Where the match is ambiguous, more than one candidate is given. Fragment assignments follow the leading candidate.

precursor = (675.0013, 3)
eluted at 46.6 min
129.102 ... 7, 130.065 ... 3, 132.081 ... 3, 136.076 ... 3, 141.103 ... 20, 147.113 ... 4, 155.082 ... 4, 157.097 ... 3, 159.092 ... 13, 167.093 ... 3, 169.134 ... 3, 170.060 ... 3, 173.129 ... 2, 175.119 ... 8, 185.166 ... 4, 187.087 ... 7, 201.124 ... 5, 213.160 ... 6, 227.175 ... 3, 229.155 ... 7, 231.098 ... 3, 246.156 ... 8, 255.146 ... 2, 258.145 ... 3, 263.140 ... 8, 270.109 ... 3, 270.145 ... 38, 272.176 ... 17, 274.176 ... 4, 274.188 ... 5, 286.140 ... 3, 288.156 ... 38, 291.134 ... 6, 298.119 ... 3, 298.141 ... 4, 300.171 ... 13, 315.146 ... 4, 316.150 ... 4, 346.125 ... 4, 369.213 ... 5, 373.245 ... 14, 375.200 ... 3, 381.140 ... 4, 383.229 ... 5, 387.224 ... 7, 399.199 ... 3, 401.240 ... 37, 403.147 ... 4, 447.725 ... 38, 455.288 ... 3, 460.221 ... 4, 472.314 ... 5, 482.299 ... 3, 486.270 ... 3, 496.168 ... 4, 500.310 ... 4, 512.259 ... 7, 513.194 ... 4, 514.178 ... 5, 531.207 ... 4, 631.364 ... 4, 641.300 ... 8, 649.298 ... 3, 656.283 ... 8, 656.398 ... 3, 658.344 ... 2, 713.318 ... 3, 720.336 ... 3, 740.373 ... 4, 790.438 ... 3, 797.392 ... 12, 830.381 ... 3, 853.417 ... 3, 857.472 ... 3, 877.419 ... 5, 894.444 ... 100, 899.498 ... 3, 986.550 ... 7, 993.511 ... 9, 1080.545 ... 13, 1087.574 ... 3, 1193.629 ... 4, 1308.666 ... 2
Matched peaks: 175.119 (y1), 246.156 (y2), 375.200 (y3), 512.259 (y4), 641.300 (y5), 740.373 (y6), 797.392 (y7), 399.199 (y7++), 894.444 (y8), 447.725 (y8++), 993.511 (y9), 1080.545 (y10), 1193.629 (y11), 1308.666 (y12), 300.171 (b2), 877.419 (y8-NH3), 853.417 (y16-H2O++), 272.176 (a2), 129.102 (internal GV-CO), 155.082 (internal PG), 157.097 (internal GV), 173.129 (internal LS-CO), 201.124 (internal LS), 231.098 (internal TE), 286.140 (internal GVE), 298.141 (internal DLS-H2O), 315.146 (internal WQ), 316.150 (internal DLS), 346.125 (internal TED), 403.147 (internal GTED), 649.298 (internal PGVEHE), 159.092 (immonium W)
Best candidate: LWQGTEDLSVPGVEHEAR
Confidence: 99%
Monoisotopic mass: 2021.9807 Da
Precursor error: +0.7 ppm
Backbone bonds with an ion: 13 of 17
Species: Homo sapiens
Residues the ladder does not order: L1-W2, Q3-E6

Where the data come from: The material is from Homo sapiens. Recorded for this sample: clinical group: histologically normal; time: adult; material: monocytes; extract: basic reversed-phase peptide fractionation; method: basic reversed-phase fractionation, LTQ Orbitrap Elite; fraction: 11. Peptide fragmentation: HCD.